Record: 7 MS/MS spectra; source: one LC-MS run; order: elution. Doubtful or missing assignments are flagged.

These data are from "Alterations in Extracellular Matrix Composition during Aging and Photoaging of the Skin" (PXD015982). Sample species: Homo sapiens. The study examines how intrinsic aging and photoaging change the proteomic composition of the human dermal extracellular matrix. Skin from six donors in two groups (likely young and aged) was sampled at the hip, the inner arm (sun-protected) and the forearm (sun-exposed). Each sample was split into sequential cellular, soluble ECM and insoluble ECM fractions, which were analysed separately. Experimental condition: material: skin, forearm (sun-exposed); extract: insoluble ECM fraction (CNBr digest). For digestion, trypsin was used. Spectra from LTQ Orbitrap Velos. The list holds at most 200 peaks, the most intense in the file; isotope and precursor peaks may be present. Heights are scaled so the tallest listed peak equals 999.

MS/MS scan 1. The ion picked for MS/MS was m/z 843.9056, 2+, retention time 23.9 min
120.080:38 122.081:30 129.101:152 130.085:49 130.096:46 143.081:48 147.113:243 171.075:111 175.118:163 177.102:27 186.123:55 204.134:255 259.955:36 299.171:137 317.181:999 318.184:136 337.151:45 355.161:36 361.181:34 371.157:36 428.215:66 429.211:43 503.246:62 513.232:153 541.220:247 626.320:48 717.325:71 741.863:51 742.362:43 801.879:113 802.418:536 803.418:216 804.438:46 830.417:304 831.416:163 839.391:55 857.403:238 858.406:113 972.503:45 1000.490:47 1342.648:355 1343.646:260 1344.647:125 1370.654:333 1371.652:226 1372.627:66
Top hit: GERGFP[Oxidation]GLP[Oxidation]GPSGEP[Oxidation]GK - 35%
Explained peaks:
- y3, 317.181
- a8, 802.418
- a14, 1342.648
- b14, 1370.654
- b8, 830.417
- a14 iso1, 1343.646
- y2, 204.134
- y1, 147.113
- y9, 857.403
- b14 iso1, 1371.652
- a8 iso1, 803.418
- b8 iso1, 831.416
- y1-H2O, 129.101
- y3-H2O, 299.171
- y3 iso1, 318.184
- a14 iso2, 1344.647
- y9 iso1, 858.406
- int P[Oxidation]G, 171.075
- b7, 717.325
- y4-H2O, 428.215
- y5, 503.246
- y2-H2O, 186.123
- y9-H2O, 839.391
- y15-H2O(2+), 741.863
- y1-NH3, 130.085
- int P[Oxidation]G-CO, 143.081
- b10, 1000.490
- y15-H2O(2+) iso1, 742.362
- y9(2+), 429.211
- Imm-F, 120.080
- int PSGE, 371.157
- int P[Oxidation]GPS, 355.161

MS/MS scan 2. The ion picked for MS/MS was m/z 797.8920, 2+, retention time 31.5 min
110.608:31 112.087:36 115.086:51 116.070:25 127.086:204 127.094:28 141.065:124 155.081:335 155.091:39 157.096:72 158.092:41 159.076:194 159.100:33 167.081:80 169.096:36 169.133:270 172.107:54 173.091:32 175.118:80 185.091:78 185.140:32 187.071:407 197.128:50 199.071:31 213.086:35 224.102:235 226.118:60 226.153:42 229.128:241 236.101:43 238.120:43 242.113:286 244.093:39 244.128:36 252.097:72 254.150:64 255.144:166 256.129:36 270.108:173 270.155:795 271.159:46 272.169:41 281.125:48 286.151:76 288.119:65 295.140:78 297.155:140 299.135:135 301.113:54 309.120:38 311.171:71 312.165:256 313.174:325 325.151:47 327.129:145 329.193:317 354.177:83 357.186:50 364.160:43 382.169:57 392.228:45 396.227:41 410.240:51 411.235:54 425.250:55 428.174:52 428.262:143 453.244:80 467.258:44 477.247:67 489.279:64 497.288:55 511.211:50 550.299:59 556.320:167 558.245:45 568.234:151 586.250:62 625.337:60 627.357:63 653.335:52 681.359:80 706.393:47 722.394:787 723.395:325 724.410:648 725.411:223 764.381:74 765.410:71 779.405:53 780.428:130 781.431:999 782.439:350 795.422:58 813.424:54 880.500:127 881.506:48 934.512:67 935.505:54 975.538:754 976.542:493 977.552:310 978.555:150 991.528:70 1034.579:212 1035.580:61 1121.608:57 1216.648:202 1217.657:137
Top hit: not identified

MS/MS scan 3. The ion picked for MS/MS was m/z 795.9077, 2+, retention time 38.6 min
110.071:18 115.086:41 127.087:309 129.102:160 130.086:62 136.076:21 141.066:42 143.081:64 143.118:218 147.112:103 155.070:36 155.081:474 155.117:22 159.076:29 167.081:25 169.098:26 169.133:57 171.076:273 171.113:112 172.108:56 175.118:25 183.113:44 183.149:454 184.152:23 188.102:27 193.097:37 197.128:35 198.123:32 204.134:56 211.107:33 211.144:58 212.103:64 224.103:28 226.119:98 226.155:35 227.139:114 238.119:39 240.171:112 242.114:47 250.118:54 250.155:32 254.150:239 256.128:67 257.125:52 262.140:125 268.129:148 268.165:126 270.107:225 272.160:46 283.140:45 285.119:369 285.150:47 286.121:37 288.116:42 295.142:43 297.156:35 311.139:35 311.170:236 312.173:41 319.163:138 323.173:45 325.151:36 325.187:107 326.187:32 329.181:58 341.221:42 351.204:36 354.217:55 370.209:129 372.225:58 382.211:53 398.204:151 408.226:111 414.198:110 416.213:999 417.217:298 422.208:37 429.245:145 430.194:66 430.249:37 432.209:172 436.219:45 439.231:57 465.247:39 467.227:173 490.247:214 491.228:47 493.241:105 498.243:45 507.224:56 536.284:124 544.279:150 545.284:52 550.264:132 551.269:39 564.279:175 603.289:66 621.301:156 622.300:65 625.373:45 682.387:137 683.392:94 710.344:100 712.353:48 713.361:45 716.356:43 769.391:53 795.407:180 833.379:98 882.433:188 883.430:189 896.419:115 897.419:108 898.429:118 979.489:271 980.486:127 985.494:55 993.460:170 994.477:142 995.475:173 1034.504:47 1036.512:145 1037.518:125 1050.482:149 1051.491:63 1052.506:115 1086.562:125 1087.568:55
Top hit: GLTGPIGP[Oxidation]P[Oxidation]GPAGAPGDK - 50%; or GLTGP[Oxidation]IGPP[Oxidation]GPAGAPGDK - 20%
Too few site-determining ions to place the modification firmly.
Explained peaks, taking the likeliest candidate:
- y4, 416.213
- y4 iso1, 417.217
- b3-H2O, 254.150
- b4-H2O, 311.170
- int PGD, 270.107
- a2, 143.118
- y10 iso1, 883.430
- y10, 882.433
- y11, 995.475
- int P[Oxidation]GPAGA, 467.227
- y1-H2O, 129.102
- y4-H2O, 398.204
- y6, 544.279
- int P[Oxidation]GP, 268.129
- y3, 319.163
- int GPI, 268.165
- b13-H2O, 1086.562
- y2, 262.140
- y12, 1052.506
- b2, 171.113
- b5-H2O, 408.226
- int GPIG, 325.187
- y1, 147.112
- int GPA, 226.119
- int TGP, 256.128
- y1-NH3, 130.086
- b4, 329.181
- b13-H2O iso1, 1087.568
- y9, 769.391
- y6 iso1, 545.284
- y8, 712.353
- y12-H2O, 1034.504
- b3, 272.160
- int GPAG, 283.140
- y11(2+), 498.243
- b4-H2O iso1, 312.173
- int TGP-H2O, 238.119
- int PAGA, 297.156
- int GPIG iso1, 326.187

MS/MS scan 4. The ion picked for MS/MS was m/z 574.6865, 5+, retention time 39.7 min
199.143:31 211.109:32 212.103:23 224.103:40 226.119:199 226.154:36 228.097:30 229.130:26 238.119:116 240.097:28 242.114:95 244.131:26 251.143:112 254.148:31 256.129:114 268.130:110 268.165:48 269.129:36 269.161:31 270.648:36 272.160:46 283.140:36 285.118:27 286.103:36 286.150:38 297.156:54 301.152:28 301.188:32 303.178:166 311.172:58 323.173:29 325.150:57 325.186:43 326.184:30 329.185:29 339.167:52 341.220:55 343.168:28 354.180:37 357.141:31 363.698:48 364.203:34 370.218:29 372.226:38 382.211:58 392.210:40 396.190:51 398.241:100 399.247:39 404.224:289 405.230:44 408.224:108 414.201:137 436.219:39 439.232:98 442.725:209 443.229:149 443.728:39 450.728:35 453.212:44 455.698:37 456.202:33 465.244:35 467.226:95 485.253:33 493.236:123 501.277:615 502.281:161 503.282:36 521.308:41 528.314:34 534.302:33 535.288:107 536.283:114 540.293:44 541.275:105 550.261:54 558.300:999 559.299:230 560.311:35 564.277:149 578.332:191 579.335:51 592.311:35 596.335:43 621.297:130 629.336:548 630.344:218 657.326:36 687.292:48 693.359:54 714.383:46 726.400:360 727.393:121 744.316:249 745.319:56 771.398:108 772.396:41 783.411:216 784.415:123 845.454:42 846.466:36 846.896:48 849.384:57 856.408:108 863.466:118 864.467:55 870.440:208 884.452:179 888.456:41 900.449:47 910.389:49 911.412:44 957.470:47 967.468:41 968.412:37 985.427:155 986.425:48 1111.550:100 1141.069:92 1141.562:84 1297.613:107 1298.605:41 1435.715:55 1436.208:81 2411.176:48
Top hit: GLTGPIGPP[Oxidation]GPAGAP[Oxidation]GDKGESGPSGPAGPTGAR - 35%
Explained peaks:
- y6, 558.300
- y5, 501.277
- y7, 629.336
- y8, 726.400
- y4, 404.224
- y6 iso1, 559.299
- y7 iso1, 630.344
- y9, 783.411
- y10, 870.440
- int GPA, 226.119
- b7-H2O, 578.332
- y3, 303.178
- y5 iso1, 502.281
- int P[Oxidation]GDK, 414.201
- y9 iso1, 784.415
- b10, 863.466
- int TGP-H2O, 238.119
- int TGP, 256.129
- y5(2+), 251.143
- int GPP[Oxidation], 268.130
- b5-H2O, 408.224
- int PIGPP[Oxidation]G, 535.288
- y15, 1297.613
- y6-NH3, 541.275
- y13, 1111.550
- int GAP[Oxidation], 242.114
- int P[Oxidation]GPAGA, 467.226
- b4-H2O, 311.172
- int GPP[Oxidation]G, 325.150
- b10 iso1, 864.467
- int PAGA, 297.156
- int P[Oxidation]GPA, 339.167
- b7-H2O iso1, 579.335
- int P[Oxidation]GPAG, 396.190
- int GPI, 268.165
- y8(2+), 363.698
- y19-H2O(2+), 846.896
- y31(3+), 900.449
- b3, 272.160
- y6-H2O, 540.293
- y21-NH3(2+), 911.412
- y4 iso1, 405.230
- b7, 596.335
- int GPIG, 325.186
- b10-H2O, 845.454
- b6-H2O, 521.308
- y9(2+), 392.210
- int PP[Oxidation]GPA, 436.219
- y3-NH3, 286.150
- int GPAG, 283.140
- y5 iso2, 503.282
- int P[Oxidation]GD, 286.103
- y6-H2O(2+), 270.648
- y8(2+) iso1, 364.203
- a4, 301.188
- int PP[Oxidation], 211.109
- b3-H2O, 254.148
- int AP[Oxidation]GD, 357.141
- int PAGP, 323.173
- b4, 329.185
- int GDK, 301.152
- y2-NH3, 229.130
- int DK, 244.131

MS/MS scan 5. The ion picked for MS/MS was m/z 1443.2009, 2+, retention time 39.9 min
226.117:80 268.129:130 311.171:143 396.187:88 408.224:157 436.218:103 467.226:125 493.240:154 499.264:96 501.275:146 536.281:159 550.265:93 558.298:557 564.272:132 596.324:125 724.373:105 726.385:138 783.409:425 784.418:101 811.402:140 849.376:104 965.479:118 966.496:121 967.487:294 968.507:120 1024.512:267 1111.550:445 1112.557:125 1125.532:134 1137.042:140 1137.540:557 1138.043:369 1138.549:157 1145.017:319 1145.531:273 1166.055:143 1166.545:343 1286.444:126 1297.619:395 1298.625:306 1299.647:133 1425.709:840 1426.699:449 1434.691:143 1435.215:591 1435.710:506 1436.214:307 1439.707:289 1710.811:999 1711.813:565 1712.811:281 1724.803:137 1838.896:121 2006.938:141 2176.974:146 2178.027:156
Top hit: GLTGP[Oxidation]IGPP[Oxidation]GPAGAP[Oxidation]GDKGESGPSGPAGPTGAR - 35%
Explained peaks:
- y19, 1710.811
- y16, 1425.709
- y19 iso1, 1711.813
- y6, 558.298
- y26(2+), 1137.540
- y13, 1111.550
- y9, 783.409
- y15, 1297.619
- y26(2+) iso1, 1138.043
- y15 iso1, 1298.625
- y11, 967.487
- y19 iso2, 1712.811
- y12, 1024.512
- y26(2+) iso2, 1138.549
- int PP[Oxidation]GPAG, 493.240
- y5, 501.275
- y27(2+), 1166.055
- parent-NH3(2+), 1434.691
- b4-H2O, 311.171
- y23, 2006.938
- y8, 726.385
- int GPP[Oxidation], 268.129
- y13 iso1, 1112.557
- int P[Oxidation]GPAGA, 467.226
- y21, 1838.896
- int PP[Oxidation]GPA, 436.218
- y9 iso1, 784.418
- int P[Oxidation]GPAG, 396.187
- int GPA, 226.117

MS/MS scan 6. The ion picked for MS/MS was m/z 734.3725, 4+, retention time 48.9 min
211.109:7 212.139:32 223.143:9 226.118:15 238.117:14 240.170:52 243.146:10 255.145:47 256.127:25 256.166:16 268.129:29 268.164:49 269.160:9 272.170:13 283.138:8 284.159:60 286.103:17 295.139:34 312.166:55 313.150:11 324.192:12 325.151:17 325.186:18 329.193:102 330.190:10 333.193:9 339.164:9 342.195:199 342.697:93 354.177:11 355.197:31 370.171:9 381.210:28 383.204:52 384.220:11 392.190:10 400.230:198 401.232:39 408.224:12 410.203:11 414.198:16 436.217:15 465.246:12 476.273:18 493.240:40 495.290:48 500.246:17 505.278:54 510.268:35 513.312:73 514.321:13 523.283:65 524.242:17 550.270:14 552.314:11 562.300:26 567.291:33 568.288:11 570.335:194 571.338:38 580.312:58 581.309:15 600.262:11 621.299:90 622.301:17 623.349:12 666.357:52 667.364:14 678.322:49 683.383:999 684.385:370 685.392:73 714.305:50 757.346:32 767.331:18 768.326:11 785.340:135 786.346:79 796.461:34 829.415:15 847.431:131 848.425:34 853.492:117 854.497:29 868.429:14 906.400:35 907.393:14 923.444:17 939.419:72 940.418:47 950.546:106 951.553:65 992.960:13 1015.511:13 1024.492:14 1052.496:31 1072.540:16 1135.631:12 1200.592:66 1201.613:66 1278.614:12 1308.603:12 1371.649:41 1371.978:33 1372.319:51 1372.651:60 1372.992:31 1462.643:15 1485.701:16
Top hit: GPTGPIGPP[Oxidation]GPAGQP[Oxidation]GDKGEGGAPGLP[Oxidation]GIAGPR - 70%
Explained peaks:
- y7, 683.383
- y7 iso1, 684.385
- y7(2+), 342.195
- y4, 400.230
- y6, 570.335
- b10, 847.431
- y9, 853.492
- y10, 950.546
- y3, 329.193
- y7(2+) iso1, 342.697
- y7 iso2, 685.392
- y5, 513.312
- b14, 1200.592
- b6, 523.283
- y10 iso1, 951.553
- int GLP[Oxidation], 284.159
- b7, 580.312
- y3-NH3, 312.166
- b6-H2O, 505.278
- y7-NH3, 666.357
- y4-NH3, 383.204
- int GPI, 268.164
- a6, 495.290
- y2-NH3, 255.145
- b32-H2O(2+), 1371.649
- int PP[Oxidation]GPAG, 493.240
- y4 iso1, 401.232
- y6 iso1, 571.338
- y8, 796.461
- b4-H2O, 295.139
- int P[Oxidation]GIA, 355.197
- int GPP[Oxidation], 268.129
- y9 iso1, 854.497
- int IGPP[Oxidation], 381.210
- b7-H2O, 562.300
- b3, 256.127
- int GPIG, 325.186
- int P[Oxidation]GPAGQ, 524.242
- y20-NH3(2+), 923.444
- int P[Oxidation]GD, 286.103
- int GPP[Oxidation]G, 325.151
- b13, 1072.540
- b17, 1485.701
- int P[Oxidation]GDK, 414.198
- int GPA, 226.118
- b10-H2O, 829.415
- int PP[Oxidation]GPA, 436.217
- y7-NH3 iso1, 667.364
- b3-H2O, 238.117
- b23(2+), 992.960
- b12, 1015.511
- y2, 272.170
- y13, 1135.631
- int PAGQ, 354.177
- b5, 410.203
- int P[Oxidation]GDKGE, 600.262
- a7, 552.314
- b4, 313.150
- b5-H2O, 392.190
- int AGQP[Oxidation], 370.171
- int P[Oxidation]GPA, 339.164
- int GPAG, 283.138
- int PP[Oxidation], 211.109

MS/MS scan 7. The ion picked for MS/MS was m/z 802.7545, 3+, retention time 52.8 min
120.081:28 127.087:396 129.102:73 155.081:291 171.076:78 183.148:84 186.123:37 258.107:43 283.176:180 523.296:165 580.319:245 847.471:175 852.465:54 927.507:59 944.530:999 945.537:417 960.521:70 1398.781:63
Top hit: GPP[Oxidation]GSAGAPGKDGLNGLPGPIGPPGPR - 15%; or GPPGSAGAP[Oxidation]GKDGLNGLPGPIGPPGPR - 15%
Too few site-determining ions to place the modification firmly.
Explained peaks, taking the likeliest candidate:
- y10, 944.530
- y10 iso1, 945.537
- a2, 127.087
- b2, 155.081
- y6, 580.319
- int PGK, 283.176
- y9, 847.471
- y5, 523.296
- int P[Oxidation]G, 171.076
- y15, 1398.781
- y10-NH3, 927.507
- int P[Oxidation]GS, 258.107
- int GK, 186.123